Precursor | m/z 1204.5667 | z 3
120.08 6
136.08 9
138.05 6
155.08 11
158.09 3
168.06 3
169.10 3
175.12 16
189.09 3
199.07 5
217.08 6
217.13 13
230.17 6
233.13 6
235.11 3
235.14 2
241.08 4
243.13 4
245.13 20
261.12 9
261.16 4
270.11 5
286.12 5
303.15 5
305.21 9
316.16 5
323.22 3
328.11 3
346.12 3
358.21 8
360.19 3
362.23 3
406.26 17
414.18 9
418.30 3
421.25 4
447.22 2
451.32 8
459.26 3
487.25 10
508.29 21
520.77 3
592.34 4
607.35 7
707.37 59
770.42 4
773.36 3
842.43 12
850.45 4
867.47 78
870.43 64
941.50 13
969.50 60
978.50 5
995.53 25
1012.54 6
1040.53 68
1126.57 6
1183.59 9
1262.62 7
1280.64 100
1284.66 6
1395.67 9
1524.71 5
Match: (tmtpro)-TWDYVAPFLESESEEEDPGMQPYVSFVR (confidence 0.99)
Molecular formula: C158[13C]7H236N34[15N]2O53S | Share of listed intensity explained: 93% | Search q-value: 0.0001 | Protein: F-box/WD repeat-containing protein 8 (Fbxw8, Q8BIA4) | Taxon: Mus musculus | Measured neutral mass: 3610.678 Da | Order taken from the database: P7-F8, L9-E15, F26-V27
Fragment ions: 175.12 [y1], 421.25 [y3], 508.29 [y4], 607.35 [y5], 770.42 [y6], 867.47 [y7], 995.53 [y8], 1126.57 [y9], 1183.59 [y10], 1280.64 [y11], 1395.67 [y12], 1524.71 [y13], 406.26 [b1], 592.34 [b2], 707.37 [b3], 870.43 [b4], 969.50 [b5], 1040.53 [b6], 1284.66 [b8], 158.09 [y1-NH3], 850.45 [y7-NH3], 978.50 [y8-NH3], 1262.62 [y11-H2O], 842.43 [a4], 941.50 [a5], 1012.54 [a6], 155.08 [int(PG)], 169.10 [int(AP)], 189.09 [int(ES-CO)], 199.07 [int(ES-H2O)], 217.08 [int(ES)], 217.13 [int(PF-CO)], 233.13 [int(PY-CO)], 235.11 [int(SF)], 243.13 [int(LE)], 245.13 [int(PF)], 261.12 [int(PY)], 270.11 [int(DPG)], 286.12 [int(PGM)], 316.16 [int(APF)], 328.11 [int(ESE-H2O)], 346.12 [int(ESE)], 358.21 [int(PFL)], 360.19 [int(PYV)], 414.18 [int(PGMQ)], 447.22 [int(PYVS)], 487.25 [int(PFLE)], 120.08 [F immonium], 136.08 [Y immonium], 305.21 [tag ion]

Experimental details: This one is from Mus musculus. Experimental condition: material: chondrocytes; extract: total protein (unenriched); fraction: 11. For digestion, trypsin was used. The mass spectrometer used for acquisition was Orbitrap Fusion Lumos.